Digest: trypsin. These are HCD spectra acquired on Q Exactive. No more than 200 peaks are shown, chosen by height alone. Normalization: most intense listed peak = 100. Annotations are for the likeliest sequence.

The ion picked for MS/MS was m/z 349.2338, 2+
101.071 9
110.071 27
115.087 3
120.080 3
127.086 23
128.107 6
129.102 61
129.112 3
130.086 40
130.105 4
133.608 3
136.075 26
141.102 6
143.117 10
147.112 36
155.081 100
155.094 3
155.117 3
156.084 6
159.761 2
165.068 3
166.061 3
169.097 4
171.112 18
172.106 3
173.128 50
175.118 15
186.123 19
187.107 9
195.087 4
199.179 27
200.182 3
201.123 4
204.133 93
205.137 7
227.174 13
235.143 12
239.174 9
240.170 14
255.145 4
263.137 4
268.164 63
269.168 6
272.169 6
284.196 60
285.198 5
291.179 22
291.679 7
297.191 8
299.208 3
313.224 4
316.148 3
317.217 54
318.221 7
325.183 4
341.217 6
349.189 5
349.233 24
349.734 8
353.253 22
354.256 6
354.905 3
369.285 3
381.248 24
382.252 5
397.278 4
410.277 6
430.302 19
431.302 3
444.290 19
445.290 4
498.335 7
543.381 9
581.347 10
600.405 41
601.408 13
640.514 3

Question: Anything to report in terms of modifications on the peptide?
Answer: None to report.

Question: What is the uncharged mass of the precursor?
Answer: 696.453 Da, where the mass equals 2 times (m/z − 1.00728).

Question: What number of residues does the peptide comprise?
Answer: A total of 7 residues.

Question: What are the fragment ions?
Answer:
147.112,y1
204.133,y2
317.217,y3
430.302,y4
543.381,y5
600.405,y6
155.081,b2
268.164,b3
381.248,b4
129.102,y1-H2O
130.086,y1-NH3
186.123,y2-H2O
187.107,y2-NH3
299.208,y3-H2O
127.086,a2
240.170,a3
353.253,a4
349.233,parent 2+
143.117,GI-CO internal
171.112,GI internal
199.179,II-CO internal
227.174,II internal
284.196,GII internal
397.278,GIII internal
130.105,y1-H2O iso1
156.084,b2 iso1
200.182,II-CO internal iso1
205.137,y2 iso1
269.168,b3 iso1
285.198,GII internal iso1
318.221,y3 iso1
349.734,parent 2+ iso1
354.256,a4 iso1
382.252,b4 iso1
431.302,y4 iso1
601.408,y6 iso1

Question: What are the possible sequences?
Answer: PGIIIGK (0.99)

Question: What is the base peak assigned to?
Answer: The signal at m/z 155.081 is annotated b2: the first 2 residues (PG), charge 1+.